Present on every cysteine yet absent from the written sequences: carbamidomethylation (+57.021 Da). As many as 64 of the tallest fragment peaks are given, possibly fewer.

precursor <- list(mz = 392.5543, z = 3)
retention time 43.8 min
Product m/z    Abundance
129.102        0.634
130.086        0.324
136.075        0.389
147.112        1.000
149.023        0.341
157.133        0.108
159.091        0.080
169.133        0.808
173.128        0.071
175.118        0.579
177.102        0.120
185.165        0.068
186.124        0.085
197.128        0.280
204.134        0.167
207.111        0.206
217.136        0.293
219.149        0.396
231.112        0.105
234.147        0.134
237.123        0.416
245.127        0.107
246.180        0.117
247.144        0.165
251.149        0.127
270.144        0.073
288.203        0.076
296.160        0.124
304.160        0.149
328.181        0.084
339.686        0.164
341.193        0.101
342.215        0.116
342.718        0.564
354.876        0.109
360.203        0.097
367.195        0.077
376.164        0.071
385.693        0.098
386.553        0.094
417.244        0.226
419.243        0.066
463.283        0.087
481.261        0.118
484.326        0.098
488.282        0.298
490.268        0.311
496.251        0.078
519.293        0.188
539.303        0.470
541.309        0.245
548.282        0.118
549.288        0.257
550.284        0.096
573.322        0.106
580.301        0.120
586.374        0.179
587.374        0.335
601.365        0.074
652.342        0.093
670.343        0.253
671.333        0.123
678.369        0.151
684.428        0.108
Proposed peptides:
  PVSTLHSLHGK: secure
Modified residues: none
Formula: C52H86N16O15
Theoretical neutral mass: 1174.6459 Da
Error: -4.1 ppm
Bonds covered: 7 of 10
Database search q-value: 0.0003
Measured neutral mass: 1174.641 Da
Cleavage: one end was not made by the enzyme
Residues whose order the peaks leave open: S3-L5, S7-L8
Assigned peaks: 147.112 (y(1)), 169.133 (a(2)), 129.102 (y(1)-H2O), 130.086 (y(1)-NH3), 490.268 (y(9)++), 197.128 (b(2)), 541.309 (y(5)), 204.134 (y(2)), 339.686 (y(6)++), 678.369 (y(6)), 481.261 (y(9)-H2O++), 341.193 (y(3)), 360.203 (y(10)+++), 386.553 (p-H2O+++), 186.124 (y(2)-H2O), 367.195 (b(4)-H2O)

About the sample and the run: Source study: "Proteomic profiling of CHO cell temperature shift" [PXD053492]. This one is from Cricetulus griseus. Cells were lysed in RIPA buffer with sonication, then digested with trypsin by semi-automated SP3. Peptides were separated by nano C18 reversed-phase LC with a 150 min gradient and analysed by Orbitrap DDA (top 20 HCD) in positive mode. Sample details: strain: CHO-K1 (monoclonal antibody producing); material: cells; medium: SFM-II; treatment: temperature shift to 31 °C. Enzymatic digestion was performed using trypsin. MS/MS on Orbitrap Eclipse, fragmentation by HCD.